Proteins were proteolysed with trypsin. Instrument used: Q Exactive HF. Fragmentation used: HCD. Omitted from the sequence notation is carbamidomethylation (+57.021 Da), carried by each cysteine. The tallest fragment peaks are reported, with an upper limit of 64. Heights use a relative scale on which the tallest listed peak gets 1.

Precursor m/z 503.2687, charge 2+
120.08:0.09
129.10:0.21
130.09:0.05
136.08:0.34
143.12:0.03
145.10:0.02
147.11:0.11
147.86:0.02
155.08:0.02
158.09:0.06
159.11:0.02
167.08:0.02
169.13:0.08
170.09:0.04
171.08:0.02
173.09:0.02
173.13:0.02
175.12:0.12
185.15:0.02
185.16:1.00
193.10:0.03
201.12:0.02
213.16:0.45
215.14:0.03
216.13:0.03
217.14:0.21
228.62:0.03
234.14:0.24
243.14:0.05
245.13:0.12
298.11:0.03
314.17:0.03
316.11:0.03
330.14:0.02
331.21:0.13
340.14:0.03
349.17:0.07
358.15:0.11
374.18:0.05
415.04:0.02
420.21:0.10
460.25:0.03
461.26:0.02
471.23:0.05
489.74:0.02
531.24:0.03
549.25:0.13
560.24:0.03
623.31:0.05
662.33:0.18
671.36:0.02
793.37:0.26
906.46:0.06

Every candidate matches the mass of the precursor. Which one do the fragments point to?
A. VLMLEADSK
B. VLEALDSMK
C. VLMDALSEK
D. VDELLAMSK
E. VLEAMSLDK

Candidate A. Compare the matched b and y ions: 9 for A, 4 for B, 5 for C, 3 for D and 4 for E.

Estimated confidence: very strong, 99%
Explained peaks:
  147.11 y1
  234.14 y2
  349.17 y3
  420.21 y4
  549.25 y5
  662.33 y6
  793.37 y7
  906.46 y8
  213.16 b2
  129.10 y1-H2O
  130.09 y1-NH3
  216.13 y2-H2O
  531.24 y5-H2O
  185.16 a2
  215.14 int LE-CO
  217.14 int LM-CO
  243.14 int LE
  245.13 int LM
  374.18 int MLE